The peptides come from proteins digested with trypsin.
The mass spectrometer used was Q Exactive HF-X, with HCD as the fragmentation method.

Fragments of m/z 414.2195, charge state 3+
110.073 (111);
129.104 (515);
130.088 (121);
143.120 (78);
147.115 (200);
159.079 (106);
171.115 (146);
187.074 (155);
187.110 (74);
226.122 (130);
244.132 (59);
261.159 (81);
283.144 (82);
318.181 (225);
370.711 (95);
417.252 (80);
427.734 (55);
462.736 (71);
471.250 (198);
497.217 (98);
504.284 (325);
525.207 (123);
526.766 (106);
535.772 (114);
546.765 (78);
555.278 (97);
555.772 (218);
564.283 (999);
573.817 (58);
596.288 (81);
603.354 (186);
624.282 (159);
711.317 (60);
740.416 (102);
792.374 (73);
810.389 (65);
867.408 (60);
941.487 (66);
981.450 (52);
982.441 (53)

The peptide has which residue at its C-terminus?
K, that is, lysine.

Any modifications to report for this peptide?
Nope.

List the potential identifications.
1. IGESNHVSVGNK	99%

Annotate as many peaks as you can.
H immonium = 110.073, y1-H2O = 129.104, y1-NH3 = 130.088, a2 = 143.120, y1 = 147.115, int(GE-CO) = 159.079, b2 = 171.115, int(GE) = 187.074, int(VS) = 187.110, y2-NH3 = 244.132, y2 = 261.159, y3 = 318.181, y7++ = 370.711, y4 = 417.252, y8++ = 427.734, y9-NH3++ = 462.736, y9++ = 471.250, y5 = 504.284, y10-H2O++ = 526.766, y10++ = 535.772, y11-H2O++ = 555.278, y11-NH3++ = 555.772, y11++ = 564.283, y6 = 603.354, y7 = 740.416, y9 = 941.487

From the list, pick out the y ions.
y1, y2, y3, y4, y5, y6, y7, y8, y9, y10 and y11.

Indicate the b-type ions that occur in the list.
b2.

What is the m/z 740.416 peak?
Peak m/z 740.416 -> y7: the last 7 residues (HVSVGNK), charge 1+.